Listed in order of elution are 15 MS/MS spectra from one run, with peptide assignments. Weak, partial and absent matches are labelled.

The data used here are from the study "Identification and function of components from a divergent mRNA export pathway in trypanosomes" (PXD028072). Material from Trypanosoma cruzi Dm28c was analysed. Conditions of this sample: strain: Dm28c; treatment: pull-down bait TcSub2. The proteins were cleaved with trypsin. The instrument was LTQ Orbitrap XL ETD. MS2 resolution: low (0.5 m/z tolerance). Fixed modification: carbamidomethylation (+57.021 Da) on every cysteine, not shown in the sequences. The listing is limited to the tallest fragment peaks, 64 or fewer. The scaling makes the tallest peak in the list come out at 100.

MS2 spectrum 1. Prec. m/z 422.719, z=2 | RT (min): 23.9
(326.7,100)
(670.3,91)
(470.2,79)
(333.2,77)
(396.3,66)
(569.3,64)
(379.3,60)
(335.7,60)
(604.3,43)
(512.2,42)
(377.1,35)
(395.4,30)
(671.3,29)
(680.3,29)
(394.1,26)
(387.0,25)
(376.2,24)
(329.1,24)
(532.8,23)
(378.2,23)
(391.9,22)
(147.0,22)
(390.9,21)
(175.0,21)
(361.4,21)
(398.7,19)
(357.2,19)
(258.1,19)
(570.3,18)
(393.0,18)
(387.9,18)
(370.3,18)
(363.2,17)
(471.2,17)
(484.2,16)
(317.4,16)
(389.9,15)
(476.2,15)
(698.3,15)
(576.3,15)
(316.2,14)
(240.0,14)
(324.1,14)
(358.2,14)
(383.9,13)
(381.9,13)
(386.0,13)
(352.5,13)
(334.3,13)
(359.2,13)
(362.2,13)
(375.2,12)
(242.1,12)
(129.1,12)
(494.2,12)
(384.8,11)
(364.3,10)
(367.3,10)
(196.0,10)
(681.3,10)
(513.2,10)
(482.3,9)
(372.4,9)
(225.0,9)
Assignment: SSTVHWK
Confidence: very high, 98%
Monoisotopic mass: 843.4239 Da | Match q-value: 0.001 | Protein match: Uncharacterized protein (TCDM_01305, V5BUH4) | Protein's organism: Trypanosoma cruzi | Observed mass: 843.423 Da
Matched peaks:
ion	m/z
y2	333.2
y3	470.2
y4	569.3
y5	670.3
y5++	335.7
y6++	379.3
b2	175.0
b4	375.2
b5	512.2
b6	698.3
y1-H2O	129.1
y2-NH3	316.2
b3-H2O	258.1
b5-H2O	494.2
b6-H2O	680.3
y1 or a2	147.0
y3 isotope	471.2
b5 isotope	513.2
y4 isotope	570.3
y5 isotope	671.3
b6-H2O isotope	681.3

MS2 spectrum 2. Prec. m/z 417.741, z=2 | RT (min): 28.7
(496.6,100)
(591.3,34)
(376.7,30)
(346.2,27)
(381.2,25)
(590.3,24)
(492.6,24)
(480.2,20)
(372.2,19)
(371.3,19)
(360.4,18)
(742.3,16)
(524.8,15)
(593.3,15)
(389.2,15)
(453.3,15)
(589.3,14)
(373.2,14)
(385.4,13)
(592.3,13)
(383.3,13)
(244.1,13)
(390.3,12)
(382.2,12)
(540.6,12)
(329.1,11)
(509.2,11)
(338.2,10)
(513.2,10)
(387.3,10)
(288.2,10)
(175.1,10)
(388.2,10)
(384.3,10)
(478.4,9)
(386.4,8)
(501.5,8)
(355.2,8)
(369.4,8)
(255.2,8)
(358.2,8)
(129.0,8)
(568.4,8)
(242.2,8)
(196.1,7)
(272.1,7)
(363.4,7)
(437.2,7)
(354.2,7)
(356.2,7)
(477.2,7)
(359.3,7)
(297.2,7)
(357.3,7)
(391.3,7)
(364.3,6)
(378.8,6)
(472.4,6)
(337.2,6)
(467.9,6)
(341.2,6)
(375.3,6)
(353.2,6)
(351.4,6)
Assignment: unidentified
Observed mass: 833.467 Da

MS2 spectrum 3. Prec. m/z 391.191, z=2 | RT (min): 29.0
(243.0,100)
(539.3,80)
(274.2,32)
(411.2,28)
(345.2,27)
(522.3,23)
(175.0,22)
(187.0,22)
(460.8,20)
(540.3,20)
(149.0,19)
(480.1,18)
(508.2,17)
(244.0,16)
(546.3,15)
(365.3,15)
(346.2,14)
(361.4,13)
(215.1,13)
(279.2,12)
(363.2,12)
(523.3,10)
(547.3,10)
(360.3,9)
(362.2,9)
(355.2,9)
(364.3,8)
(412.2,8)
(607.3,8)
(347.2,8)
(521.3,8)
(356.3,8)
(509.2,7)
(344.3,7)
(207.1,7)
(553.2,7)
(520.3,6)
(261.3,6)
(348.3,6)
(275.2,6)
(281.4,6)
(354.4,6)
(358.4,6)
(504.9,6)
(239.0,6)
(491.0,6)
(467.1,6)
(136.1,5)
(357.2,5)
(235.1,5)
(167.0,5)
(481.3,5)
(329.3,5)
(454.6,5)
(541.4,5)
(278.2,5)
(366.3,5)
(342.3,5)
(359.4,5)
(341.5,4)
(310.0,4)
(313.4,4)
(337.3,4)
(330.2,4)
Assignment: not identified
Observed mass: 780.367 Da

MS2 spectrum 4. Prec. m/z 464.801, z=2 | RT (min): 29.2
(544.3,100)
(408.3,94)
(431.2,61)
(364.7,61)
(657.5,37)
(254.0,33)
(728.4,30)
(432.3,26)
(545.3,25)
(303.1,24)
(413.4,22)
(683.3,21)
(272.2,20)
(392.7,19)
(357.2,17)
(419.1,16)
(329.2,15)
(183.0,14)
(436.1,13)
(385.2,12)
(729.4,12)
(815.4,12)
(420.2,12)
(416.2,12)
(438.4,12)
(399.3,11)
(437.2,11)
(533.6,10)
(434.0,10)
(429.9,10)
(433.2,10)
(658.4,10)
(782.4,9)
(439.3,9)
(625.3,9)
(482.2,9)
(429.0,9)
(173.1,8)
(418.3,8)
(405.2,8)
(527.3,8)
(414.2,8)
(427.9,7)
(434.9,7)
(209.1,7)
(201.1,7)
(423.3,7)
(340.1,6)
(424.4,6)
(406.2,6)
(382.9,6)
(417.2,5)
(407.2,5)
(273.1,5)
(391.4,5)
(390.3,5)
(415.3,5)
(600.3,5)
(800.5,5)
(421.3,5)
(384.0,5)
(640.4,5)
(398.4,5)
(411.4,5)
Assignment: LSALIQRK
Confidence: very high, 98%
Monoisotopic mass: 927.5866 Da | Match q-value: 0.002 | Protein match: RNA helicase (TCDM_04204, V5B1V6) | Protein's organism: Trypanosoma cruzi | Observed mass: 927.587 Da
Matched peaks:
ion	m/z
y2	303.1
y3	431.2
y4	544.3
y5	657.5
y5++	329.2
y6	728.4
y6++	364.7
y7	815.4
y7++	408.3
b2	201.1
b3	272.2
b4	385.2
b7	782.4
y4-NH3	527.3
y5-NH3	640.4
b2-H2O	183.0
a2	173.1
a4	357.2
y4 isotope	545.3
y5 isotope	658.4
y6 isotope	729.4

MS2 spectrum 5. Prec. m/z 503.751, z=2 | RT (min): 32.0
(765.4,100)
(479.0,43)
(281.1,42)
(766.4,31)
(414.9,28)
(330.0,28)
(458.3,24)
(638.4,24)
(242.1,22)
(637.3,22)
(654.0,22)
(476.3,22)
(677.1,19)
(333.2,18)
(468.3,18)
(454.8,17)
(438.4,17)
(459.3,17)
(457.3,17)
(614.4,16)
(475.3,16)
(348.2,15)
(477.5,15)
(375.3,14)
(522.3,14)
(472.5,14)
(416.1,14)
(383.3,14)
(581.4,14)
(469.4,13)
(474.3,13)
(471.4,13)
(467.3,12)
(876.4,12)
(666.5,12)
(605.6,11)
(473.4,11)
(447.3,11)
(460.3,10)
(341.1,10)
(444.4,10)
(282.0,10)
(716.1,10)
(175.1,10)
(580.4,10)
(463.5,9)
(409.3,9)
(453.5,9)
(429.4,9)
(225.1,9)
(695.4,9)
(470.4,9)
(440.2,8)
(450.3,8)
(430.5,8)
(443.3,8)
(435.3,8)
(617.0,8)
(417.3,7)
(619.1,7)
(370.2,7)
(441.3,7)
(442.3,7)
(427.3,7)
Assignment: LQQDFAER
Confidence: high, 95%
Monoisotopic mass: 1005.4880 Da | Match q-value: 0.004 | Protein match: Cleavage and polyadenylation specificity factor (TCDM_02835, V5DM01) | Protein's organism: Trypanosoma cruzi | Observed mass: 1005.487 Da
Matched peaks:
ion	m/z
y1	175.1
y3	375.3
y4	522.3
y5	637.3
y6	765.4
y6++	383.3
y7++	447.3
b2	242.1
b3	370.2
y7-NH3	876.4
b2-NH3	225.1
b4-H2O	467.3
b4-NH3	468.3
b5-H2O	614.4
y6 isotope	766.4

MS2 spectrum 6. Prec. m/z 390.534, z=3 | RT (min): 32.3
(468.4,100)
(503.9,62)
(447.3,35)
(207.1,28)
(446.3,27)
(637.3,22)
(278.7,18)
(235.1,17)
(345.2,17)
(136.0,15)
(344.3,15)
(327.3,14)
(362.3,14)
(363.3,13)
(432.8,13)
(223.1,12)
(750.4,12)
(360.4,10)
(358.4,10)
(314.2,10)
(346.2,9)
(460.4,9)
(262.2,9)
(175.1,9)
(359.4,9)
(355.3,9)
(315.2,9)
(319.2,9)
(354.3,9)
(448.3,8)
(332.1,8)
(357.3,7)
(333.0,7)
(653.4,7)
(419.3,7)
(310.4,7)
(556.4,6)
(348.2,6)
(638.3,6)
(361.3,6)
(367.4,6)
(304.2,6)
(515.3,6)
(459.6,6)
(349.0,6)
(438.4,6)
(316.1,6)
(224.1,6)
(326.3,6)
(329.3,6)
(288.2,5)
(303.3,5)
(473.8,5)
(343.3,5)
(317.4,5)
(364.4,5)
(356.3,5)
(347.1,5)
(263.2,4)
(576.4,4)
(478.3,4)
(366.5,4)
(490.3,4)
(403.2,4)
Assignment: YAANPPHMIR
Confidence: very high, 99%
Monoisotopic mass: 1168.5811 Da | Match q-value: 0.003 | Protein match: Protein kinase (TCDM_00860, V5BAT3) | Protein's organism: Trypanosoma cruzi | Observed mass: 1168.580 Da
Matched peaks:
ion	m/z
y1	175.1
y3	419.3
y4	556.4
y4++	278.7
y5	653.4
y5++	327.3
y6	750.4
y8++	468.4
y9++	503.9
b2	235.1
a2	207.1
y7++ or b8-H2O++	432.8
imm. Y	136.0

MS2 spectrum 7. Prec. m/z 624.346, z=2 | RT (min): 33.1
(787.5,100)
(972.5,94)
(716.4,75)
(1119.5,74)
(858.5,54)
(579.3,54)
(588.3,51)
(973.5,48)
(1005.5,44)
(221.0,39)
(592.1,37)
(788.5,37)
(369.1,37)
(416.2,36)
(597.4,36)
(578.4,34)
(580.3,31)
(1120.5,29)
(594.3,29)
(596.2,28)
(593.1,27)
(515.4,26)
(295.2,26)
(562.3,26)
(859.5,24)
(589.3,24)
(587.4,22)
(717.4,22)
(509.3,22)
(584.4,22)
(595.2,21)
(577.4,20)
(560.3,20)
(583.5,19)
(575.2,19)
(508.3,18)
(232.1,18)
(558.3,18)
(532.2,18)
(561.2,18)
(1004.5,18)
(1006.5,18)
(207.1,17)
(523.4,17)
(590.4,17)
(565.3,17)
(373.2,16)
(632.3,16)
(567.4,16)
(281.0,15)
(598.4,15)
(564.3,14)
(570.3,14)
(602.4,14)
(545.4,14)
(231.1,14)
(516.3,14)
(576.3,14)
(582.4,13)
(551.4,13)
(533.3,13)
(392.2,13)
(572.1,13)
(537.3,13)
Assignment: KFNAANSVQLR
Confidence: very high, 99%
Monoisotopic mass: 1246.6782 Da | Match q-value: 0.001 | Protein match: Chorein N-terminal domain-containing protein (TCDM_08064, V5BHK6) | Protein's organism: Trypanosoma cruzi | Observed mass: 1246.677 Da
Matched peaks:
ion	m/z
y3	416.2
y4	515.4
y5	602.4
y6	716.4
y7	787.5
y8	858.5
y9	972.5
y10	1119.5
y10++	560.3
b5	532.2
y5-H2O	584.4
b3-NH3	373.2
y6 isotope	717.4
y7 isotope	788.5
y8 isotope	859.5
y9 isotope	973.5
y10 isotope	1120.5

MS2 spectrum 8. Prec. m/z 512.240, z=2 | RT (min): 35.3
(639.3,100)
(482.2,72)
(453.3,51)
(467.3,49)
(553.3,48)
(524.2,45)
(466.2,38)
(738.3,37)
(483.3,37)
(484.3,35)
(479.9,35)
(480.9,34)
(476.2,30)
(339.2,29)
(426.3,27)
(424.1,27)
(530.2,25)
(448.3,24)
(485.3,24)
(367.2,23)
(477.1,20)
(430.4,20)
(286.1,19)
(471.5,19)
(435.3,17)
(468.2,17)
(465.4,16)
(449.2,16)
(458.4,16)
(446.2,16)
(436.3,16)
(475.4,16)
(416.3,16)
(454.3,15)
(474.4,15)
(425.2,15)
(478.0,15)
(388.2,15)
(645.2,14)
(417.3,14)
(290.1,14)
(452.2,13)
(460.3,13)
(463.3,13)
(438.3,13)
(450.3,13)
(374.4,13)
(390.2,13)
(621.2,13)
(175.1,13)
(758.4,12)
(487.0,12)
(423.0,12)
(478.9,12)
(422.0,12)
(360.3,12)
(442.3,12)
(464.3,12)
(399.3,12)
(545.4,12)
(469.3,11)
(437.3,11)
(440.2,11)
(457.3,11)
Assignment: EGVVDAYDR
Confidence: high, 95%
Monoisotopic mass: 1022.4669 Da | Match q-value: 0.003 | Protein match: Uncharacterized protein (TCDM_10089, V5B3U5) | Protein's organism: Trypanosoma cruzi | Observed mass: 1022.465 Da
Matched peaks:
ion	m/z
y1	175.1
y2	290.1
y3	453.3
y4	524.2
y5	639.3
y6	738.3
b3	286.1
b4-H2O	367.2
b5-H2O	482.2
b6-H2O	553.3
y3 isotope	454.3

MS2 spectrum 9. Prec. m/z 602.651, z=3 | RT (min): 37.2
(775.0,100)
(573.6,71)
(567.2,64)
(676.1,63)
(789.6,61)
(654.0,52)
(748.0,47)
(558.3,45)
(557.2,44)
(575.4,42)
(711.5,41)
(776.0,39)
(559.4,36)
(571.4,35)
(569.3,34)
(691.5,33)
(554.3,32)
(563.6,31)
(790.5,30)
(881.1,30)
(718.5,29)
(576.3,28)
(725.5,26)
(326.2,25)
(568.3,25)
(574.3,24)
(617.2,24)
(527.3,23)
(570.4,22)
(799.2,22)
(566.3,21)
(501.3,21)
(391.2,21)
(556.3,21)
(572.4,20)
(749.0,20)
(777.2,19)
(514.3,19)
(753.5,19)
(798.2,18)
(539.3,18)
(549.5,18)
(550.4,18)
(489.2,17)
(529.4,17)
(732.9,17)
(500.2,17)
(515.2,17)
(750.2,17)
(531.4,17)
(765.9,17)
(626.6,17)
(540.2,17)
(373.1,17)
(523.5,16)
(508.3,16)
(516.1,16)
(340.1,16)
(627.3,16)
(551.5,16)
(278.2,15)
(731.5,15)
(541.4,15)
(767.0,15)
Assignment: no reliable match
Observed mass: 1804.931 Da

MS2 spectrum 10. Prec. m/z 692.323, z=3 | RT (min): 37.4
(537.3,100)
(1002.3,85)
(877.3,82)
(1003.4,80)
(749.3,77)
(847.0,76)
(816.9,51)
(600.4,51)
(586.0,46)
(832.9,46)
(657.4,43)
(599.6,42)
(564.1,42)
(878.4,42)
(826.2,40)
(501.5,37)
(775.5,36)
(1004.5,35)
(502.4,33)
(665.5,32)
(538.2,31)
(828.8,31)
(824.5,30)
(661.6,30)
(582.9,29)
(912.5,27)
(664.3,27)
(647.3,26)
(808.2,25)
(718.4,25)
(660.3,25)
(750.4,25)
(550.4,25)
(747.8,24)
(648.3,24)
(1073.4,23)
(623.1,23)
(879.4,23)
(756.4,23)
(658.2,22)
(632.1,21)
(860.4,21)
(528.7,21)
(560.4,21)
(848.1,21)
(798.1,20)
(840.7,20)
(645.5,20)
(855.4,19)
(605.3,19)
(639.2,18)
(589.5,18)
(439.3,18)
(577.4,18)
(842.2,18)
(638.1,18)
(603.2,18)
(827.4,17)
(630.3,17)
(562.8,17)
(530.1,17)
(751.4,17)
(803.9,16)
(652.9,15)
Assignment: no peptide assigned
Observed mass: 2073.947 Da

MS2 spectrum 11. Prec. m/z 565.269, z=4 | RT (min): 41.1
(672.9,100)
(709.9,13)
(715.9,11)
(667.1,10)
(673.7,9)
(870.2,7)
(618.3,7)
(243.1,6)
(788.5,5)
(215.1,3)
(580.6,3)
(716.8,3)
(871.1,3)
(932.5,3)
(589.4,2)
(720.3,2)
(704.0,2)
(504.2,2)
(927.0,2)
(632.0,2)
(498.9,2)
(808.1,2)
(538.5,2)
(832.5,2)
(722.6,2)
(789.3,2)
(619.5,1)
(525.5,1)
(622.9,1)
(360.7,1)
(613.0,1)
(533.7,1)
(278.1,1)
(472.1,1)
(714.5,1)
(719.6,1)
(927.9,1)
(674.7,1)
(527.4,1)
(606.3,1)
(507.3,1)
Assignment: TLDSTHDTNWNKGDRDAVGR
Confidence: very low, 30%
Observed mass: 2257.047 Da
Matched peaks:
ion	m/z
y6	672.9
y7	788.5
y6 isotope	673.7
y7 isotope	789.3

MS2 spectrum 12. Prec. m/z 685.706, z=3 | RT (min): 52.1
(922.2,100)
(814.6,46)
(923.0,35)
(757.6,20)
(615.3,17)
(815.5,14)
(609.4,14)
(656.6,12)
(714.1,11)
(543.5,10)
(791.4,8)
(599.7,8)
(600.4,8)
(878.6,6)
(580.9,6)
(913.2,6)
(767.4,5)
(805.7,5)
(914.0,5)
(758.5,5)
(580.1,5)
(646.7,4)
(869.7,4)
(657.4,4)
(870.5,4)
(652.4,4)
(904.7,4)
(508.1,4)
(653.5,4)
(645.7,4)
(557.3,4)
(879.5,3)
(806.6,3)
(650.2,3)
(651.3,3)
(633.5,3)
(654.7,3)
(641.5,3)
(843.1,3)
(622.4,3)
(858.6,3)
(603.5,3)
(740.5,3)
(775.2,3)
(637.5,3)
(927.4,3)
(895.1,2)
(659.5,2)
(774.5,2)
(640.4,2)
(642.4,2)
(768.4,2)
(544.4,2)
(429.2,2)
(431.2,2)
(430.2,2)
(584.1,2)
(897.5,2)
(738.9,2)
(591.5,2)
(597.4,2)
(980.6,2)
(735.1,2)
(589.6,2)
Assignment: VISQNSDLLAPMAVDAVRR
Confidence: very high, 99%
Monoisotopic mass: 2054.0943 Da | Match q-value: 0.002 | Protein match: T-complex protein 1 subunit delta (TCDM_09015, V5AR01) | Protein's organism: Trypanosoma cruzi | Observed mass: 2054.096 Da
Matched peaks:
ion	m/z
y12++	656.6
y13++	714.1
y14++	757.6
y15++	814.6
y17++	922.2
y17+++	615.3
y10++ or y15+++	543.5

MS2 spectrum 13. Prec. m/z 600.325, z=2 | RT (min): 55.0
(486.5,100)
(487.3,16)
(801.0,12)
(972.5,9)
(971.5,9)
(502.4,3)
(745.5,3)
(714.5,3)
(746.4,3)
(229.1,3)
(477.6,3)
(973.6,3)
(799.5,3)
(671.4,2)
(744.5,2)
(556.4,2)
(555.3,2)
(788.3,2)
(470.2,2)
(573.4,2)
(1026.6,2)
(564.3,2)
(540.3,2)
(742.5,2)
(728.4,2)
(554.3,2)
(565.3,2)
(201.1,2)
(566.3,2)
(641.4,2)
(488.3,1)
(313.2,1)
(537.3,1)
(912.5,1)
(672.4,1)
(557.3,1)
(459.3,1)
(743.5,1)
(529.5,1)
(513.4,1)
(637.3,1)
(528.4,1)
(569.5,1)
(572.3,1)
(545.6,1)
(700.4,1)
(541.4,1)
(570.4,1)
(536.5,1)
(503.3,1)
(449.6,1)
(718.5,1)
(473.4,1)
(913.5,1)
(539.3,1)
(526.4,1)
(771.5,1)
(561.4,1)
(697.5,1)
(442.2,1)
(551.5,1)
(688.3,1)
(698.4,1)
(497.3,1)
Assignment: VEPEGWTLLR
Confidence: high, 85%
Monoisotopic mass: 1198.6346 Da | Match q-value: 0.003 | Protein match: Acyl-CoA thioesterase (TCDM_00720, V5BBF0) | Protein's organism: Trypanosoma cruzi | Observed mass: 1198.635 Da
Matched peaks:
ion	m/z
y4	502.4
y6	745.5
y8	971.5
y8++	486.5
b2	229.1
b7	799.5
y5-NH3	671.4
y4 isotope	503.3
y5-NH3 isotope	672.4

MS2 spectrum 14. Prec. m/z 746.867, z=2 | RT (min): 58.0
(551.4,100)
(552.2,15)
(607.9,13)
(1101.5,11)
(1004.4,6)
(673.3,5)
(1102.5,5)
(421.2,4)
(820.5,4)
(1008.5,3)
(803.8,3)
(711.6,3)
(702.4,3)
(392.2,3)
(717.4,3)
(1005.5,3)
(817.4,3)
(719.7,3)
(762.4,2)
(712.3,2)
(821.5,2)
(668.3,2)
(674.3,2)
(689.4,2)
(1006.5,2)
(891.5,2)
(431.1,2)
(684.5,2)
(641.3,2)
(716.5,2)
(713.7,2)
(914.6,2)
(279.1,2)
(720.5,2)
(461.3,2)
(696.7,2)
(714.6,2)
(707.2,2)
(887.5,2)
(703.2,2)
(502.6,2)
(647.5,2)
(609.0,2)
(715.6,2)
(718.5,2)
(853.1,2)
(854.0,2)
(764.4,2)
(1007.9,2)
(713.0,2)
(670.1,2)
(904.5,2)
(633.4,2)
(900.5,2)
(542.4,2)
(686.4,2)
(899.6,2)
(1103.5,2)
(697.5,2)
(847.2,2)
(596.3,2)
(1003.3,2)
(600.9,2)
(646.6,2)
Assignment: MFLPPSFPDTNAR
Confidence: high, 90%
Monoisotopic mass: 1491.7180 Da | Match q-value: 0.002 | Protein match: C2H2-type domain-containing protein (TCDM_03018, V5BKE4) | Protein's organism: Trypanosoma cruzi | Observed mass: 1491.719 Da
Matched peaks:
ion	m/z
y10	1101.5
y10++	551.4
y11++	607.9
b2	279.1
b3	392.2
y10 isotope	1102.5

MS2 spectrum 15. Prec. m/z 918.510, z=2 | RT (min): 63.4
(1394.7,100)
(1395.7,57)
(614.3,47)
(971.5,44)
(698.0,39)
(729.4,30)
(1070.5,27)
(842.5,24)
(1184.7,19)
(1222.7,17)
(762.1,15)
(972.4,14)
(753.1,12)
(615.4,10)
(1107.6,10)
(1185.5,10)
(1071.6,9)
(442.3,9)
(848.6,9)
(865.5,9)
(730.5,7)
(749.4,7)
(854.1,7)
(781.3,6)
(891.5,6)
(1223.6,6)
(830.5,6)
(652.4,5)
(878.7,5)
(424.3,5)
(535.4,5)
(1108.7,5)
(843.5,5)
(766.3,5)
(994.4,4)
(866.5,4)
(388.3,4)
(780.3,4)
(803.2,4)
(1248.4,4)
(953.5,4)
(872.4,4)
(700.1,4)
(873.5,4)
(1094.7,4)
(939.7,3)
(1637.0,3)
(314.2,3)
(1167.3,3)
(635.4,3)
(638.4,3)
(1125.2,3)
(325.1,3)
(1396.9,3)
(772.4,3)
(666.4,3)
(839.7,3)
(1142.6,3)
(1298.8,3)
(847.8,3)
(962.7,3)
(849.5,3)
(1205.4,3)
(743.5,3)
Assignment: unknown
Observed mass: 1835.005 Da